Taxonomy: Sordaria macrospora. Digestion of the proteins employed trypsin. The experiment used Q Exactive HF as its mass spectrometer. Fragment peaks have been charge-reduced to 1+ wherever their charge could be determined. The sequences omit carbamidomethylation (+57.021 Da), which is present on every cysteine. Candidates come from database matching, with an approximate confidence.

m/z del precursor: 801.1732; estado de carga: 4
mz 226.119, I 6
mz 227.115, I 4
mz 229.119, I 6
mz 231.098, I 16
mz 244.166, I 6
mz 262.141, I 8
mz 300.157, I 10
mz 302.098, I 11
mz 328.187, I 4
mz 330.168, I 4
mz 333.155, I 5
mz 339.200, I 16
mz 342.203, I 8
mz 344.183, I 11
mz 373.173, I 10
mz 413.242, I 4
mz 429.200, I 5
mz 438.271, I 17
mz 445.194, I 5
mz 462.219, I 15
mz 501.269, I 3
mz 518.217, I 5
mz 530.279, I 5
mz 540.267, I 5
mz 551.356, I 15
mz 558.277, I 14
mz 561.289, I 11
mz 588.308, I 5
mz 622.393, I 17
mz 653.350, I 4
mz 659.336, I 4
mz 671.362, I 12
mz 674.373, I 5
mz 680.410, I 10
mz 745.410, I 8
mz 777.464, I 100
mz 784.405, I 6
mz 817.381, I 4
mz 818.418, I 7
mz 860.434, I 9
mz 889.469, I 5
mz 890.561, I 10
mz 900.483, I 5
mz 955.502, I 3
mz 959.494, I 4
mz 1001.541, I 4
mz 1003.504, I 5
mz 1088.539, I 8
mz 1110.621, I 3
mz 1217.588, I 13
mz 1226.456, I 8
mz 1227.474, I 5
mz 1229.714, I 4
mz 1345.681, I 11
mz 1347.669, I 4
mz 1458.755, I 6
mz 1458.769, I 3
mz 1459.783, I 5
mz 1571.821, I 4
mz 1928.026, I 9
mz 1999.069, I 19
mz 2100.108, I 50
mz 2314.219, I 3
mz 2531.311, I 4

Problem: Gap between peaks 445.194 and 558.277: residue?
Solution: Difference 113.083, in line with leucine or isoleucine (L/I) (residue mass 113.084).

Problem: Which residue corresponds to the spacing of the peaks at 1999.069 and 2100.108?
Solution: The residue mass of threonine (T) is 101.048, which matches the gap of 101.039.

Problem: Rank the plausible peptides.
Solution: {"TEVDLIFANVTAQDILLKEDLDALVAEDK": "almost certain"}

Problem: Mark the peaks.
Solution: {"EV internal": 229.12, "b2": 231.10, "y2": 262.14, "LDA internal": 300.16, "VDL internal": 328.19, "b3": 330.17, "FAN internal": 333.16, "DLI internal": 342.20, "y3-H2O": 373.17, "LDAL internal": 413.24, "b4": 445.19, "y4": 462.22, "a5": 530.28, "b5-H2O": 540.27, "b5": 558.28, "y5": 561.29, "b6-H2O": 653.35, "b6": 671.36, "y6": 674.37, "y7": 745.41, "b7": 818.42, "y8": 860.43, "b8": 889.47, "y16^2": 900.48, "y9-H2O": 955.50, "b9": 1003.50, "y10": 1088.54, "y11": 1217.59, "y12": 1345.68, "y13": 1458.77, "y13+i": 1459.78, "y17": 1928.03, "y18": 1999.07, "y19": 2100.11, "y23": 2531.31}